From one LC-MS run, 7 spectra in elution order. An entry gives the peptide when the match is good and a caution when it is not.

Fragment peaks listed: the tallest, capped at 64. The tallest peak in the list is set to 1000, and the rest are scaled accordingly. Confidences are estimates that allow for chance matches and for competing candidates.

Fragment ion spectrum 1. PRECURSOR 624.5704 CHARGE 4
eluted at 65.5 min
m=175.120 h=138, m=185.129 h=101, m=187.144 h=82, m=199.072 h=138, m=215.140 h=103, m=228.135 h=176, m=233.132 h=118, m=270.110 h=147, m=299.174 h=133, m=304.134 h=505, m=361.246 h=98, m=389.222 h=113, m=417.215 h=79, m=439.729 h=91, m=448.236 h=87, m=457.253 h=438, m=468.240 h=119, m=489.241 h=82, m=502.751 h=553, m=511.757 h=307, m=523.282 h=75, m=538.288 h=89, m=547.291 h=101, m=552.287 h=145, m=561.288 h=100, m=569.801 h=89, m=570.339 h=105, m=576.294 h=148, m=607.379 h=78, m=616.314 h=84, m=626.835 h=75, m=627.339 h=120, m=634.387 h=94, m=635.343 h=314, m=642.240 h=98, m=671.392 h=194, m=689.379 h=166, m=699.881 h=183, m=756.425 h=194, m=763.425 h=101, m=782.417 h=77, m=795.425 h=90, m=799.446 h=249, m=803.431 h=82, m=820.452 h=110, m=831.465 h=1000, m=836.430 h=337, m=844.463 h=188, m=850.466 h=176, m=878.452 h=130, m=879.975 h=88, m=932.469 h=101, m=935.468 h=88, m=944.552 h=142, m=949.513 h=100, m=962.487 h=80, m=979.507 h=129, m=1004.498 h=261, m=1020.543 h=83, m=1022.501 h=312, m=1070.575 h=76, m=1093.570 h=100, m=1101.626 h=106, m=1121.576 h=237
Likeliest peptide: AVTTLDGHGGQC(cam)VTWLQTLPQGR (prob. 60%)
Annotated peaks:
m=175.120 h=138 y1, m=185.129 h=101 n/a, m=187.144 h=82 n/a, m=199.072 h=138 n/a, m=215.140 h=103 n/a, m=228.135 h=176 n/a, m=233.132 h=118 n/a, m=270.110 h=147 n/a, m=299.174 h=133 n/a, m=304.134 h=505 n/a, m=361.246 h=98 n/a, m=389.222 h=113 n/a, m=417.215 h=79 n/a, m=439.729 h=91 n/a, m=448.236 h=87 n/a, m=457.253 h=438 y4, m=468.240 h=119 n/a, m=489.241 h=82 n/a, m=502.751 h=553 n/a, m=511.757 h=307 n/a, m=523.282 h=75 n/a, m=538.288 h=89 n/a, m=547.291 h=101 n/a, m=552.287 h=145 n/a, m=561.288 h=100 n/a, m=569.801 h=89 n/a, m=570.339 h=105 y5, m=576.294 h=148 n/a, m=607.379 h=78 n/a, m=616.314 h=84 n/a, m=626.835 h=75 n/a, m=627.339 h=120 n/a, m=634.387 h=94 n/a, m=635.343 h=314 n/a, m=642.240 h=98 n/a, m=671.392 h=194 y6, m=689.379 h=166 n/a, m=699.881 h=183 n/a, m=756.425 h=194 n/a, m=763.425 h=101 n/a, m=782.417 h=77 y7-NH3, m=795.425 h=90 n/a, m=799.446 h=249 y7, m=803.431 h=82 n/a, m=820.452 h=110 n/a, m=831.465 h=1000 n/a, m=836.430 h=337 n/a, m=844.463 h=188 n/a, m=850.466 h=176 n/a, m=878.452 h=130 n/a, m=879.975 h=88 n/a, m=932.469 h=101 n/a, m=935.468 h=88 n/a, m=944.552 h=142 n/a, m=949.513 h=100 n/a, m=962.487 h=80 n/a, m=979.507 h=129 n/a, m=1004.498 h=261 n/a, m=1020.543 h=83 n/a, m=1022.501 h=312 n/a, m=1070.575 h=76 n/a, m=1093.570 h=100 n/a, m=1101.626 h=106 n/a, m=1121.576 h=237 n/a

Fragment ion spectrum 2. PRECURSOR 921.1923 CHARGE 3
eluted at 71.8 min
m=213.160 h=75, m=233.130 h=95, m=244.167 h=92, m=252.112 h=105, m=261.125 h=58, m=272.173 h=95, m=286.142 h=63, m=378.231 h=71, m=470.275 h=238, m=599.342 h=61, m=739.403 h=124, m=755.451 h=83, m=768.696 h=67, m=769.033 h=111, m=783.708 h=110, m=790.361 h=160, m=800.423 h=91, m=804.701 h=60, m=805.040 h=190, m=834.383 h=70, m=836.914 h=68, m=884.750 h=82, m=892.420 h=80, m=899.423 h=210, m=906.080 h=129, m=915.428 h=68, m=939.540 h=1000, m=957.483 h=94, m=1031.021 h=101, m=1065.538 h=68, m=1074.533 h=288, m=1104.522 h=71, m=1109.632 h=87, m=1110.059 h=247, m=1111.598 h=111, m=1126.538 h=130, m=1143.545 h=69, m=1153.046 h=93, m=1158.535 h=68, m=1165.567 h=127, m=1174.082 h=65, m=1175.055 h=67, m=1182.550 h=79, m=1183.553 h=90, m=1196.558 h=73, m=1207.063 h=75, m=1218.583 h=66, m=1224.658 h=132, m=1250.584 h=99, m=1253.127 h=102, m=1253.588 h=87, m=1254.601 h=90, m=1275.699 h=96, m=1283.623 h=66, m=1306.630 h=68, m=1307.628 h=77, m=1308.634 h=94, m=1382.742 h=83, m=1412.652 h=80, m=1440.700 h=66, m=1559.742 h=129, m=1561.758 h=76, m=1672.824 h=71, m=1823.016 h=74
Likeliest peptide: VLGDTLLTKPVEISADGLPSPNQLKR (prob. 90%)
Annotated peaks:
m=213.160 h=75 b2, m=233.130 h=95 n/a, m=244.167 h=92 n/a, m=252.112 h=105 n/a, m=261.125 h=58 n/a, m=272.173 h=95 n/a, m=286.142 h=63 int LGD, m=378.231 h=71 y6 2+, m=470.275 h=238 y8 2+, m=599.342 h=61 b6, m=739.403 h=124 y14-H2O 2+, m=755.451 h=83 y6, m=768.696 h=67 n/a, m=769.033 h=111 n/a, m=783.708 h=110 n/a, m=790.361 h=160 n/a, m=800.423 h=91 n/a, m=804.701 h=60 n/a, m=805.040 h=190 n/a, m=834.383 h=70 n/a, m=836.914 h=68 n/a, m=884.750 h=82 n/a, m=892.420 h=80 n/a, m=899.423 h=210 n/a, m=906.080 h=129 n/a, m=915.428 h=68 n/a, m=939.540 h=1000 y8, m=957.483 h=94 n/a, m=1031.021 h=101 n/a, m=1065.538 h=68 n/a, m=1074.533 h=288 n/a, m=1104.522 h=71 n/a, m=1109.632 h=87 y10, m=1110.059 h=247 n/a, m=1111.598 h=111 n/a, m=1126.538 h=130 n/a, m=1143.545 h=69 n/a, m=1153.046 h=93 n/a, m=1158.535 h=68 n/a, m=1165.567 h=127 n/a, m=1174.082 h=65 n/a, m=1175.055 h=67 n/a, m=1182.550 h=79 n/a, m=1183.553 h=90 n/a, m=1196.558 h=73 n/a, m=1207.063 h=75 n/a, m=1218.583 h=66 n/a, m=1224.658 h=132 y11, m=1250.584 h=99 n/a, m=1253.127 h=102 n/a, m=1253.588 h=87 n/a, m=1254.601 h=90 n/a, m=1275.699 h=96 n/a, m=1283.623 h=66 n/a, m=1306.630 h=68 n/a, m=1307.628 h=77 n/a, m=1308.634 h=94 n/a, m=1382.742 h=83 y13, m=1412.652 h=80 n/a, m=1440.700 h=66 n/a, m=1559.742 h=129 n/a, m=1561.758 h=76 n/a, m=1672.824 h=71 n/a, m=1823.016 h=74 b18

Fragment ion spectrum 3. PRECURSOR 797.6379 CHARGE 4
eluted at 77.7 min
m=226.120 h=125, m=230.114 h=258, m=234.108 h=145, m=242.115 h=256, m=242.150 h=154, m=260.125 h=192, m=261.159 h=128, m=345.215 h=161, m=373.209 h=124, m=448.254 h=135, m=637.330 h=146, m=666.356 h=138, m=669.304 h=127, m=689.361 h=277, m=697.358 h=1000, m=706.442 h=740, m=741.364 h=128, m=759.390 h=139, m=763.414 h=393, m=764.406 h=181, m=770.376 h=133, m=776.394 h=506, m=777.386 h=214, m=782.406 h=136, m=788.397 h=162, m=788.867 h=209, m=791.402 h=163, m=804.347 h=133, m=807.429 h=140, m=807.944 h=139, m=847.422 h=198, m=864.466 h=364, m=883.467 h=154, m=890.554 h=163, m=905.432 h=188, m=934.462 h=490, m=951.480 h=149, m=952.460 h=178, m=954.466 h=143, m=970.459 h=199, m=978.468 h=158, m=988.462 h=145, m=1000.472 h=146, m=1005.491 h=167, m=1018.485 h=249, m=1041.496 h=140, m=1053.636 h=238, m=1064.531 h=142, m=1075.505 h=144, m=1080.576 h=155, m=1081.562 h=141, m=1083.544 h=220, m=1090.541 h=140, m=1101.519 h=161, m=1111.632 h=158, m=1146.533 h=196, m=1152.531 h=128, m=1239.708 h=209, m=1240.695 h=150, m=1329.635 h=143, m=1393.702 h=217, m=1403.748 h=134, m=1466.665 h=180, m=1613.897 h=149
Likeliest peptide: GHESIIYSTIWSPHIPGC(cam)FASASGDQTLR (prob. 90%)
Annotated peaks:
m=226.120 h=125 n/a, m=230.114 h=258 int ASA, m=234.108 h=145 n/a, m=242.115 h=256 n/a, m=242.150 h=154 n/a, m=260.125 h=192 n/a, m=261.159 h=128 n/a, m=345.215 h=161 n/a, m=373.209 h=124 n/a, m=448.254 h=135 n/a, m=637.330 h=146 b6, m=666.356 h=138 n/a, m=669.304 h=127 n/a, m=689.361 h=277 y6, m=697.358 h=1000 n/a, m=706.442 h=740 n/a, m=741.364 h=128 n/a, m=759.390 h=139 n/a, m=763.414 h=393 n/a, m=764.406 h=181 n/a, m=770.376 h=133 n/a, m=776.394 h=506 y7, m=777.386 h=214 n/a, m=782.406 h=136 n/a, m=788.397 h=162 n/a, m=788.867 h=209 n/a, m=791.402 h=163 n/a, m=804.347 h=133 n/a, m=807.429 h=140 n/a, m=807.944 h=139 n/a, m=847.422 h=198 y8, m=864.466 h=364 n/a, m=883.467 h=154 n/a, m=890.554 h=163 n/a, m=905.432 h=188 n/a, m=934.462 h=490 y9, m=951.480 h=149 n/a, m=952.460 h=178 n/a, m=954.466 h=143 n/a, m=970.459 h=199 b9-H2O, m=978.468 h=158 n/a, m=988.462 h=145 b9, m=1000.472 h=146 n/a, m=1005.491 h=167 y10, m=1018.485 h=249 b18 2+, m=1041.496 h=140 n/a, m=1053.636 h=238 n/a, m=1064.531 h=142 n/a, m=1075.505 h=144 n/a, m=1080.576 h=155 n/a, m=1081.562 h=141 n/a, m=1083.544 h=220 b10-H2O, m=1090.541 h=140 n/a, m=1101.519 h=161 n/a, m=1111.632 h=158 n/a, m=1146.533 h=196 n/a, m=1152.531 h=128 n/a, m=1239.708 h=209 n/a, m=1240.695 h=150 n/a, m=1329.635 h=143 n/a, m=1393.702 h=217 n/a, m=1403.748 h=134 n/a, m=1466.665 h=180 y14, m=1613.897 h=149 n/a

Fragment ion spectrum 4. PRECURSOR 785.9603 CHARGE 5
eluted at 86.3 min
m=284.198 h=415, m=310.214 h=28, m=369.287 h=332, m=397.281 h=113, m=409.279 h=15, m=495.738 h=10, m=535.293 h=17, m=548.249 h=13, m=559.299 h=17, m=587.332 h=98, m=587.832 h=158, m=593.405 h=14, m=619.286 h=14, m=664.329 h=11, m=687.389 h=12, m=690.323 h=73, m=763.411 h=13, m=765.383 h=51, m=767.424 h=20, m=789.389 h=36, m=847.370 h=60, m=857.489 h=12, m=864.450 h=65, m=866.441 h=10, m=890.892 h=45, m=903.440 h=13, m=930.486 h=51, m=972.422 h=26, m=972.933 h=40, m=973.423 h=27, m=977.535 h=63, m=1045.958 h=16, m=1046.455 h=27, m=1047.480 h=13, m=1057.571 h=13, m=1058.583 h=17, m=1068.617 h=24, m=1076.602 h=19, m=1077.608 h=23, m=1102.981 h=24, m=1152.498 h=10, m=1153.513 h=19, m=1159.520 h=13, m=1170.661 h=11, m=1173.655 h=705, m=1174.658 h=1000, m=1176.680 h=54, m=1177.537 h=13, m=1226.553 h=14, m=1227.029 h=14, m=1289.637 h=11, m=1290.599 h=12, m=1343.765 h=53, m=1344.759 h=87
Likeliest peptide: REFDAAVNSGELWFVNFYSPGC(cam)SHC(cam)HDLAPTWR (prob. 90%)
Annotated peaks:
m=284.198 h=415 n/a, m=310.214 h=28 n/a, m=369.287 h=332 n/a, m=397.281 h=113 n/a, m=409.279 h=15 n/a, m=495.738 h=10 b9 2+, m=535.293 h=17 n/a, m=548.249 h=13 b4, m=559.299 h=17 y4, m=587.332 h=98 n/a, m=587.832 h=158 n/a, m=593.405 h=14 n/a, m=619.286 h=14 b5, m=664.329 h=11 n/a, m=687.389 h=12 n/a, m=690.323 h=73 b6, m=763.411 h=13 n/a, m=765.383 h=51 n/a, m=767.424 h=20 n/a, m=789.389 h=36 b7, m=847.370 h=60 y14 2+, m=857.489 h=12 n/a, m=864.450 h=65 n/a, m=866.441 h=10 n/a, m=890.892 h=45 y15 2+, m=903.440 h=13 b8, m=930.486 h=51 n/a, m=972.422 h=26 y16 2+, m=972.933 h=40 n/a, m=973.423 h=27 b9-NH3, m=977.535 h=63 n/a, m=1045.958 h=16 y17 2+, m=1046.455 h=27 y26 3+, m=1047.480 h=13 b10, m=1057.571 h=13 n/a, m=1058.583 h=17 n/a, m=1068.617 h=24 n/a, m=1076.602 h=19 n/a, m=1077.608 h=23 n/a, m=1102.981 h=24 y18 2+, m=1152.498 h=10 y19 2+, m=1153.513 h=19 n/a, m=1159.520 h=13 b11-NH3, m=1170.661 h=11 n/a, m=1173.655 h=705 n/a, m=1174.658 h=1000 n/a, m=1176.680 h=54 n/a, m=1177.537 h=13 n/a, m=1226.553 h=14 n/a, m=1227.029 h=14 n/a, m=1289.637 h=11 b12, m=1290.599 h=12 n/a, m=1343.765 h=53 n/a, m=1344.759 h=87 n/a
Probable co-eluting peptide: ILGIPVIVTEQYPK [z=2] - 284.198 = b3; 397.281 = b4; 535.293 = y4; 593.405 = b6; 664.329 = y5; 765.383 = y6; 864.450 = y7; 977.535 = y8; 1076.602 = y9; 1173.655 = y10; 1343.765 = y12

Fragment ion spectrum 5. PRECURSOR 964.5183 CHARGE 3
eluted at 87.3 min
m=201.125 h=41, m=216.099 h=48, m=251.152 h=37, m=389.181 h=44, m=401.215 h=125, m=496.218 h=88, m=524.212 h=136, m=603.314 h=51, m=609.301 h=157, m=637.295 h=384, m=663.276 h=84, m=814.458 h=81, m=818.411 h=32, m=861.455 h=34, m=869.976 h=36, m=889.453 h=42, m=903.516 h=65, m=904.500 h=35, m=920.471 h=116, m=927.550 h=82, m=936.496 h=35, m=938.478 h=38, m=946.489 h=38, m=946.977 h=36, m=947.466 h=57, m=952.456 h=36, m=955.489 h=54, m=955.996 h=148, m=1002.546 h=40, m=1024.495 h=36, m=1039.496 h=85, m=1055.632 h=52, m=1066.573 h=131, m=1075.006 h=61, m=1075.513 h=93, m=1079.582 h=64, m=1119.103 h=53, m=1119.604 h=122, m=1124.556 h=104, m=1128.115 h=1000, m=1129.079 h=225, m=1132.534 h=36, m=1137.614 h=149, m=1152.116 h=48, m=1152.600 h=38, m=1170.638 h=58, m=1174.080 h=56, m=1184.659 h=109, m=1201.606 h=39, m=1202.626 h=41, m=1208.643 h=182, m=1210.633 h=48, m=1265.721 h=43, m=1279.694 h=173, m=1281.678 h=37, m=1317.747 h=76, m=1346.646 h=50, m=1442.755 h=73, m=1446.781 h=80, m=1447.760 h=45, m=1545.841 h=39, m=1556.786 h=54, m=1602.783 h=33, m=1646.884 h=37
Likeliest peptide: GEEAHLPPVSDLTVEFDKLNLQNIGR (prob. 90%)
Annotated peaks:
m=201.125 h=41 int TV, m=216.099 h=48 n/a, m=251.152 h=37 int HL, m=389.181 h=44 n/a, m=401.215 h=125 n/a, m=496.218 h=88 a5, m=524.212 h=136 b5, m=603.314 h=51 n/a, m=609.301 h=157 a6, m=637.295 h=384 b6, m=663.276 h=84 n/a, m=814.458 h=81 y7, m=818.411 h=32 n/a, m=861.455 h=34 n/a, m=869.976 h=36 n/a, m=889.453 h=42 n/a, m=903.516 h=65 n/a, m=904.500 h=35 n/a, m=920.471 h=116 n/a, m=927.550 h=82 y8, m=936.496 h=35 n/a, m=938.478 h=38 n/a, m=946.489 h=38 n/a, m=946.977 h=36 n/a, m=947.466 h=57 n/a, m=952.456 h=36 n/a, m=955.489 h=54 n/a, m=955.996 h=148 n/a, m=1002.546 h=40 n/a, m=1024.495 h=36 n/a, m=1039.496 h=85 n/a, m=1055.632 h=52 y9, m=1066.573 h=131 n/a, m=1075.006 h=61 n/a, m=1075.513 h=93 n/a, m=1079.582 h=64 y19 2+, m=1119.103 h=53 y20-H2O 2+, m=1119.604 h=122 y20-NH3 2+, m=1124.556 h=104 n/a, m=1128.115 h=1000 y20 2+, m=1129.079 h=225 n/a, m=1132.534 h=36 b11, m=1137.614 h=149 n/a, m=1152.116 h=48 n/a, m=1152.600 h=38 n/a, m=1170.638 h=58 y10, m=1174.080 h=56 n/a, m=1184.659 h=109 y21 2+, m=1201.606 h=39 n/a, m=1202.626 h=41 n/a, m=1208.643 h=182 n/a, m=1210.633 h=48 n/a, m=1265.721 h=43 n/a, m=1279.694 h=173 y23-H2O 2+, m=1281.678 h=37 n/a, m=1317.747 h=76 y11, m=1346.646 h=50 b13, m=1442.755 h=73 n/a, m=1446.781 h=80 y12, m=1447.760 h=45 n/a, m=1545.841 h=39 y13, m=1556.786 h=54 b15-H2O, m=1602.783 h=33 n/a, m=1646.884 h=37 y14
Probable co-eluting peptide: VGLTNYAAAYC(cam)TGLLLAR [z=2] - 861.455 = b9; 903.516 = y8; 1066.573 = y9; 1137.614 = y10; 1208.643 = y11; 1442.755 = y13

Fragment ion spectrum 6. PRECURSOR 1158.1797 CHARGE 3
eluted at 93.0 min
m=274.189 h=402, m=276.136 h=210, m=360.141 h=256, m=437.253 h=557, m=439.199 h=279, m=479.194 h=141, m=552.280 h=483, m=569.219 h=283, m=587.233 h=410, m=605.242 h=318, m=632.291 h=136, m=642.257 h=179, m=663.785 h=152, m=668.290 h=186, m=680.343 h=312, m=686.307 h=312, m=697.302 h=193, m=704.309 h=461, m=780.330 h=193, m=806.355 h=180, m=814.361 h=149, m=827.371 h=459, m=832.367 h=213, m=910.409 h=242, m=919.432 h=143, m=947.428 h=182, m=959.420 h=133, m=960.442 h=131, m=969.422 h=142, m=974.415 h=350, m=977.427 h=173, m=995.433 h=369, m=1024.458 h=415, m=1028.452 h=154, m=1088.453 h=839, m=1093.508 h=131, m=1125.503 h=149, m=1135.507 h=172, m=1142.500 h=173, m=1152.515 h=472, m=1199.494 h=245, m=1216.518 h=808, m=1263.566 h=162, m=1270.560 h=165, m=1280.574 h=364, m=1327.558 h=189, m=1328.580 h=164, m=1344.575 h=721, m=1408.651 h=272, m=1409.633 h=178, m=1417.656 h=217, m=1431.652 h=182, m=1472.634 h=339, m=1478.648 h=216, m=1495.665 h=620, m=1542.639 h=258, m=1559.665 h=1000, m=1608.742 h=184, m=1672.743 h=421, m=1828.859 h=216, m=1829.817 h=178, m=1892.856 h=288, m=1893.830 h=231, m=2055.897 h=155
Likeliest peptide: TEESSAVQYFQFYGYLSQQQNM(ox)M(ox)QDYVR (prob. 99%)
Annotated peaks:
m=274.189 h=402 y2, m=276.136 h=210 int FQ, m=360.141 h=256 b3, m=437.253 h=557 y3, m=439.199 h=279 int QYF, m=479.194 h=141 y7-NH3 2+, m=552.280 h=483 y4, m=569.219 h=283 n/a, m=587.233 h=410 b6-H2O, m=605.242 h=318 b6, m=632.291 h=136 n/a, m=642.257 h=179 n/a, m=663.785 h=152 y10-H2O 2+, m=668.290 h=186 n/a, m=680.343 h=312 y5, m=686.307 h=312 b7-H2O, m=697.302 h=193 n/a, m=704.309 h=461 b7, m=780.330 h=193 y12 2+, m=806.355 h=180 n/a, m=814.361 h=149 b8-H2O, m=827.371 h=459 y6, m=832.367 h=213 b8, m=910.409 h=242 y7-CH4SO, m=919.432 h=143 n/a, m=947.428 h=182 n/a, m=959.420 h=133 n/a, m=960.442 h=131 n/a, m=969.422 h=142 n/a, m=974.415 h=350 y7, m=977.427 h=173 b9-H2O, m=995.433 h=369 b9, m=1024.458 h=415 y8-CH4SO, m=1028.452 h=154 y16 2+, m=1088.453 h=839 y8, m=1093.508 h=131 n/a, m=1125.503 h=149 n/a, m=1135.507 h=172 n/a, m=1142.500 h=173 b10, m=1152.515 h=472 prec-NH3 3+, m=1199.494 h=245 y9-NH3, m=1216.518 h=808 y9, m=1263.566 h=162 n/a, m=1270.560 h=165 b11, m=1280.574 h=364 y10-CH4SO, m=1327.558 h=189 y10-NH3, m=1328.580 h=164 n/a, m=1344.575 h=721 y10, m=1408.651 h=272 n/a, m=1409.633 h=178 n/a, m=1417.656 h=217 n/a, m=1431.652 h=182 n/a, m=1472.634 h=339 y11, m=1478.648 h=216 n/a, m=1495.665 h=620 y12-CH4SO, m=1542.639 h=258 y12-NH3, m=1559.665 h=1000 y12, m=1608.742 h=184 y13-CH4SO, m=1672.743 h=421 y13, m=1828.859 h=216 n/a, m=1829.817 h=178 n/a, m=1892.856 h=288 y15, m=1893.830 h=231 n/a, m=2055.897 h=155 y16

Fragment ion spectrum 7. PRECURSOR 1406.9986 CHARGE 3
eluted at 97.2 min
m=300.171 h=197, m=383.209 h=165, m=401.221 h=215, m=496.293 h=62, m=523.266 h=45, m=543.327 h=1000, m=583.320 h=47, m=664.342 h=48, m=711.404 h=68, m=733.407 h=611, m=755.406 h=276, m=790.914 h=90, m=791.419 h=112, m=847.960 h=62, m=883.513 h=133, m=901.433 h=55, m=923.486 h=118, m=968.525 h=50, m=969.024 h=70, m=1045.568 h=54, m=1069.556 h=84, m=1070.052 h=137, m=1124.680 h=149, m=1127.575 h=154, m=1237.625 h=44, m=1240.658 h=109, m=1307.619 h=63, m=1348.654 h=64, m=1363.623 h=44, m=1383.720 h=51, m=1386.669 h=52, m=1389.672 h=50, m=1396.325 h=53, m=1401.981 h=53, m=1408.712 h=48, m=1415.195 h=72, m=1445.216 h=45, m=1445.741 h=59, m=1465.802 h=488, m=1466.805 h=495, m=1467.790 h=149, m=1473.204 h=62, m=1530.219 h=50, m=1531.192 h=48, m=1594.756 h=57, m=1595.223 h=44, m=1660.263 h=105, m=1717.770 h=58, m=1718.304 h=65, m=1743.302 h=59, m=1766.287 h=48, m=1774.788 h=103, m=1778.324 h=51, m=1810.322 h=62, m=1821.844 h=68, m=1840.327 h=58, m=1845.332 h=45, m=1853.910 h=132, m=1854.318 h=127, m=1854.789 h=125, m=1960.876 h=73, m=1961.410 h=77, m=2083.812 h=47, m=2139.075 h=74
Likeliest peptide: LWTLSANDM(ox)EDDSMDLIDSDELLDPEDLKKPDPASLR (prob. 45%); or LWTLSANDMEDDSM(ox)DLIDSDELLDPEDLKKPDPASLR (prob. 40%)
The site of the modification is ambiguous.
Annotated peaks under the best match:
m=300.171 h=197 b2, m=383.209 h=165 b3-H2O, m=401.221 h=215 b3, m=496.293 h=62 b4-H2O, m=523.266 h=45 n/a, m=543.327 h=1000 y5, m=583.320 h=47 b5-H2O, m=664.342 h=48 n/a, m=711.404 h=68 int PEDLKK, m=733.407 h=611 y13 2+, m=755.406 h=276 y7, m=790.914 h=90 y14 2+, m=791.419 h=112 y14 2+ isotope, m=847.960 h=62 n/a, m=883.513 h=133 n/a, m=901.433 h=55 n/a, m=923.486 h=118 n/a, m=968.525 h=50 y17 2+, m=969.024 h=70 y17 2+ isotope, m=1045.568 h=54 n/a, m=1069.556 h=84 y19 2+, m=1070.052 h=137 y19 2+ isotope, m=1124.680 h=149 y10, m=1127.575 h=154 n/a, m=1237.625 h=44 n/a, m=1240.658 h=109 n/a, m=1307.619 h=63 n/a, m=1348.654 h=64 n/a, m=1363.623 h=44 n/a, m=1383.720 h=51 n/a, m=1386.669 h=52 n/a, m=1389.672 h=50 n/a, m=1396.325 h=53 n/a, m=1401.981 h=53 n/a, m=1408.712 h=48 n/a, m=1415.195 h=72 n/a, m=1445.216 h=45 n/a, m=1445.741 h=59 n/a, m=1465.802 h=488 y13, m=1466.805 h=495 y13 isotope, m=1467.790 h=149 n/a, m=1473.204 h=62 n/a, m=1530.219 h=50 n/a, m=1531.192 h=48 n/a, m=1594.756 h=57 n/a, m=1595.223 h=44 n/a, m=1660.263 h=105 n/a, m=1717.770 h=58 n/a, m=1718.304 h=65 n/a, m=1743.302 h=59 n/a, m=1766.287 h=48 n/a, m=1774.788 h=103 n/a, m=1778.324 h=51 n/a, m=1810.322 h=62 n/a, m=1821.844 h=68 n/a, m=1840.327 h=58 n/a, m=1845.332 h=45 n/a, m=1853.910 h=132 n/a, m=1854.318 h=127 n/a, m=1854.789 h=125 n/a, m=1960.876 h=73 n/a, m=1961.410 h=77 n/a, m=2083.812 h=47 n/a, m=2139.075 h=74 n/a

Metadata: Source organism: Homo sapiens. Sample conditions: strain: HEK293T; material: cells; genotype: overexpression of Flag-tagged human RIPK1; treatment: anti-Flag pull-down of Flag-RIPK1; extract: anti-Flag immunoprecipitate, in-gel tryptic digest. Peptides were produced with trypsin as the protease. MS2 spectra: HCD, acquired on Orbitrap Fusion.